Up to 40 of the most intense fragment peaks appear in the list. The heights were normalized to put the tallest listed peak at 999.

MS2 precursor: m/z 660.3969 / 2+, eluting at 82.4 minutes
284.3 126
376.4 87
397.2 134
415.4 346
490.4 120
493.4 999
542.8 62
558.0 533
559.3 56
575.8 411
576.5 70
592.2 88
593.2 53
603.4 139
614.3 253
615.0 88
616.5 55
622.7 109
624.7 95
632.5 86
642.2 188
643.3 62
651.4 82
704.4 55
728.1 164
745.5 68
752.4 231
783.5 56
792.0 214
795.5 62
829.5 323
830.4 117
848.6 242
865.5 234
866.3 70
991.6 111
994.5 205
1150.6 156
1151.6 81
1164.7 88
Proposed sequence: (tmt)-VVEFLQSLR (0.60)
Neutral mass: 1318.779 Da
Matched peaks:
- y5, 616.5
- parent-H2O²⁺, 651.4
- b4, 704.4
- y6-H2O, 745.5
- y8, 991.6

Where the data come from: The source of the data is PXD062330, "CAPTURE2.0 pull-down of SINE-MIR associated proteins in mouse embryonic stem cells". The sample was taken from Mus musculus. CAPTURE2.0 biotin pull-down eluates digested on S-Trap micro columns, TMTsixplex labelled and pooled; nanoLC on ACQUITY BEH C18 column coupled to Orbitrap Eclipse Tribrid, LC-MS/MS. The enzyme used for digestion was trypsin. Spectra from Orbitrap Eclipse, fragmentation method CID. Expect fragment mass errors of up to 0.5 m/z.